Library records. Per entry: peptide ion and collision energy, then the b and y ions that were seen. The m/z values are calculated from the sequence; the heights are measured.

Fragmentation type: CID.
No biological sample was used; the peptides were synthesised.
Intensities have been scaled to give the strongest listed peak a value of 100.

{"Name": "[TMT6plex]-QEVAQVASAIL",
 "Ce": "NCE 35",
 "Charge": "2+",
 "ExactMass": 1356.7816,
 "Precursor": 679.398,
 "data": [[474.292,50.0,"y5"],[657.377,100.0,"b4"],[884.504,50.0,"b6"],[955.541,50.0,"b7"],[1113.610,100.0,"b9"]]}

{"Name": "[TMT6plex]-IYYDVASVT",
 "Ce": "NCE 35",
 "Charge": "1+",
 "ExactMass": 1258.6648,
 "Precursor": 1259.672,
 "data": [[506.318,10.3,"b2"],[669.381,12.1,"b3"],[784.408,100.0,"b4"],[883.476,63.8,"b5"],[954.513,84.5,"b6"],[1041.545,65.5,"b7"],[1140.614,46.6,"b8"]]}

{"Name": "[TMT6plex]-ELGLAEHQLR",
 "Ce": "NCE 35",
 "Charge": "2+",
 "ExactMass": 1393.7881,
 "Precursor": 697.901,
 "data": [[288.203,5.0,"y2"],[359.213,43.0,"b1"],[377.204,3.0,"y6^2"],[416.262,6.0,"y3"],[462.257,2.0,"y8^2"],[472.297,32.0,"b2"],[490.274,14.0,"b7^2"],[518.799,8.0,"y9^2"],[529.318,19.0,"b3"],[553.320,99.0,"y4"],[554.303,100.0,"b8^2"],[610.845,37.0,"b9^2"],[642.402,25.0,"b4"],[682.363,16.0,"y5"],[713.440,25.0,"b5"],[753.400,20.0,"y6"],[842.482,79.0,"b6"],[866.484,10.0,"y7"],[923.506,50.0,"y8"],[979.541,14.0,"b7"],[1036.590,39.0,"y9"],[1107.600,11.0,"b8"],[1220.684,19.0,"b9"]]}

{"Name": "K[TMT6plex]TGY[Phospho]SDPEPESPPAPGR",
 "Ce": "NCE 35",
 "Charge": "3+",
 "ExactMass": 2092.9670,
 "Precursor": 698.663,
 "data": [[230.160,5.0,"b2^2"],[249.145,1.0,"y5^2"],[297.672,18.0,"y6^2"],[329.193,33.0,"y3"],[341.188,4.0,"y7^2"],[380.186,2.0,"b4^2"],[400.230,3.0,"y4"],[423.702,2.0,"b5^2"],[454.235,84.0,"y9^2"],[459.313,2.0,"b2"],[481.215,10.0,"b6^2"],[497.283,11.0,"y5"],[516.334,2.0,"b3"],[518.757,2.0,"y10^2"],[529.742,3.0,"b7^2"],[567.283,46.0,"y11^2"],[594.336,100.0,"y6"],[624.796,11.0,"y12^2"],[668.312,12.0,"y13^2"],[681.368,83.0,"y7"],[707.310,4.0,"b10^2"],[750.826,47.0,"b11^2"],[759.364,3.0,"b4"],[789.827,2.0,"y14^2"],[799.353,2.0,"b12^2"],[810.410,5.0,"y8"],[818.338,2.0,"y15^2"],[846.396,5.0,"b5"],[847.879,3.0,"b13^2"],[868.862,1.0,"y16^2"],[883.398,93.0,"b14^2"],[907.463,33.0,"y9"],[960.435,4.0,"b16^2"],[961.423,30.0,"b6"],[1036.506,2.0,"y10"],[1133.559,4.0,"y11"],[1187.518,42.0,"b8"],[1500.646,3.0,"b11"]]}

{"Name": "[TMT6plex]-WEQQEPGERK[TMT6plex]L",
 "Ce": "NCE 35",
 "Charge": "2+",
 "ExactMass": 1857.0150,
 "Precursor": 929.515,
 "data": [[416.250,32.0,"b1"],[464.793,8.0,"y6^2"],[489.360,27.0,"y2"],[545.292,70.0,"b2"],[593.343,2.0,"y8^2"],[645.461,91.0,"y3"],[657.372,40.0,"y9^2"],[673.351,45.0,"b3"],[685.339,14.0,"b9^2"],[721.894,11.0,"y10^2"],[774.503,19.0,"y4"],[801.409,100.0,"b4"],[831.525,8.0,"y5"],[863.967,66.0,"b10^2"],[928.578,3.0,"y6"],[930.452,38.0,"b5"],[1027.505,4.0,"b6"],[1057.620,28.0,"y7"],[1084.526,7.0,"b7"],[1185.679,23.0,"y8"],[1213.569,48.0,"b8"],[1313.737,40.0,"y9"],[1369.670,13.0,"b9"],[1442.780,30.0,"y10"]]}

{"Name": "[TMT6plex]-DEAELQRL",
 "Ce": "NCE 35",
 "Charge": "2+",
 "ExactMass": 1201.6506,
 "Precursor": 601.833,
 "data": [[345.197,7.0,"b1"],[416.262,2.0,"y3"],[474.240,7.0,"b2"],[529.346,13.0,"y4"],[536.285,15.0,"b7^2"],[545.277,100.0,"b3"],[658.388,1.0,"y5"],[674.319,25.0,"b4"],[729.425,8.0,"y6"],[787.404,9.0,"b5"],[858.468,9.0,"y7"],[915.462,7.0,"b6"]]}

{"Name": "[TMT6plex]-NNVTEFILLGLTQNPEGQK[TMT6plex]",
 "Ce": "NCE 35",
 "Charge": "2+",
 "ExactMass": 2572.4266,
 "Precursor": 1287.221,
 "data": [[376.276,4.0,"y1"],[458.256,7.0,"b2"],[504.334,3.0,"y2"],[557.324,12.0,"b3"],[561.356,27.0,"y3"],[658.372,8.0,"b4"],[690.398,2.0,"y4"],[787.415,100.0,"b5"],[901.494,29.0,"y6"],[934.483,51.0,"b6"],[1029.553,17.0,"y7"],[1047.567,73.0,"b7"],[1115.618,1.0,"y18^2"],[1130.600,46.0,"y8"],[1160.651,89.0,"b8"],[1243.684,21.0,"y9"],[1273.735,39.0,"b9"],[1300.706,69.0,"y10"],[1330.757,31.0,"b10"],[1413.790,37.0,"y11"],[1443.841,20.0,"b11"],[1526.874,47.0,"y12"],[1544.889,9.0,"b12"],[1639.958,14.0,"y13"],[1672.947,7.0,"b13"],[1786.990,27.0,"b14"],[1916.069,3.0,"y15"]]}

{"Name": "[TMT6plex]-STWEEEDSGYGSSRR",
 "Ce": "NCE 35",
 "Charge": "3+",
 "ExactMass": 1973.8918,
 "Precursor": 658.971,
 "data": [[281.656,1.0,"y5^2"],[317.202,1.0,"b1"],[363.188,2.0,"y6^2"],[391.699,3.0,"y7^2"],[418.252,4.0,"y3"],[435.215,100.0,"y8^2"],[492.728,13.0,"y9^2"],[557.250,10.0,"y10^2"],[562.306,3.0,"y5"],[604.329,9.0,"b3"],[621.771,14.0,"y11^2"],[733.372,19.0,"b4"],[779.332,3.0,"y13^2"],[829.856,4.0,"y14^2"],[862.414,15.0,"b5"],[869.422,3.0,"y8"],[900.897,17.0,"b14^2"],[991.457,6.0,"b6"],[1106.484,31.0,"b7"],[1250.537,3.0,"b9"]]}

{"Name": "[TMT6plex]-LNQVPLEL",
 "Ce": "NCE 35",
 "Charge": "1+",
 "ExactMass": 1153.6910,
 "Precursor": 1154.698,
 "data": [[343.254,2.0,"b1"],[457.297,9.0,"b2"],[471.281,3.0,"y4"],[585.356,47.0,"b3"],[684.424,100.0,"b4"],[781.477,2.0,"b5"],[812.451,1.0,"y7"],[894.561,10.0,"b6"],[1023.604,47.0,"b7"]]}

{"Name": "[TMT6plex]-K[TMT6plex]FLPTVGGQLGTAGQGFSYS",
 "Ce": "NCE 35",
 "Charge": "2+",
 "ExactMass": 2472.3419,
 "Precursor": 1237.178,
 "data": [[560.235,3.0,"y5"],[587.428,28.0,"b1"],[688.294,6.0,"y6"],[734.497,39.0,"b2"],[745.315,8.0,"y7"],[750.471,22.0,"b10^2"],[778.982,17.0,"b11^2"],[816.352,12.0,"y8"],[829.506,16.0,"b12^2"],[847.581,100.0,"b3"],[865.024,18.0,"b13^2"],[893.535,13.0,"b14^2"],[917.400,3.0,"y9"],[944.633,3.0,"b4"],[957.564,42.0,"b15^2"],[974.421,12.0,"y10"],[986.075,25.0,"b16^2"],[1045.681,75.0,"b5"],[1059.609,33.0,"b17^2"],[1087.505,10.0,"y11"],[1103.125,52.0,"b18^2"],[1144.749,69.0,"b6"],[1184.657,10.0,"b19^2"],[1201.771,20.0,"b7"],[1215.564,1.0,"y12"],[1258.792,11.0,"b8"],[1272.585,4.0,"y13"],[1329.607,12.0,"y14"],[1386.851,49.0,"b9"],[1428.675,4.0,"y15"],[1499.935,57.0,"b10"],[1529.723,1.0,"y16"],[1556.956,19.0,"b11"],[1626.776,30.0,"y17"],[1658.004,23.0,"b12"],[1729.041,33.0,"b13"],[1739.860,4.0,"y18"],[1786.063,9.0,"b14"],[1886.928,2.0,"y19"],[1914.121,4.0,"b15"],[1971.143,1.0,"b16"]]}

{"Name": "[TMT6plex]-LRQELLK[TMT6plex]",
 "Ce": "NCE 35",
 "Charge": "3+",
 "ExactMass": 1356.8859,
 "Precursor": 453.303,
 "data": [[188.642,2.0,"y1^2"],[245.184,1.0,"y2^2"],[250.181,13.0,"b2^2"],[314.211,8.0,"b3^2"],[343.254,6.0,"b1"],[366.247,1.0,"y4^2"],[376.276,50.0,"y1"],[378.732,42.0,"b4^2"],[435.274,15.0,"b5^2"],[489.360,54.0,"y2"],[491.816,14.0,"b6^2"],[499.355,6.0,"b2"],[508.327,4.0,"y6^2"],[602.444,100.0,"y3"],[731.486,5.0,"y4"],[756.457,2.0,"b4"],[859.545,3.0,"y5"],[869.541,2.0,"b5"],[982.625,2.0,"b6"]]}

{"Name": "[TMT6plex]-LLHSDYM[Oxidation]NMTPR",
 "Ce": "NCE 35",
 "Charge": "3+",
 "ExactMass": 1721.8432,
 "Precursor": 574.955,
 "data": [[175.119,3.9,"y1"],[272.172,9.8,"y2"],[297.202,47.1,"b3^2"],[340.718,37.3,"b4^2"],[343.254,13.7,"b1"],[373.219,11.8,"y3"],[383.173,7.8,"y6^2"],[398.232,100.0,"b5^2"],[456.338,45.1,"b2"],[464.704,15.7,"y7^2"],[479.763,88.2,"b6^2"],[504.260,3.9,"y4"],[522.218,3.9,"y8^2"],[553.281,45.1,"b7^2"],[593.397,33.3,"b3"],[610.303,2.0,"b8^2"],[618.303,5.9,"y5"],[634.263,52.9,"y10^2"],[675.823,21.6,"b9^2"],[690.805,3.9,"y11^2"],[726.347,13.7,"b10^2"],[765.338,33.3,"y6"],[795.456,7.8,"b5"],[928.402,13.7,"y7"],[958.520,3.9,"b6"],[1043.428,7.8,"y8"],[1130.460,7.8,"y9"]]}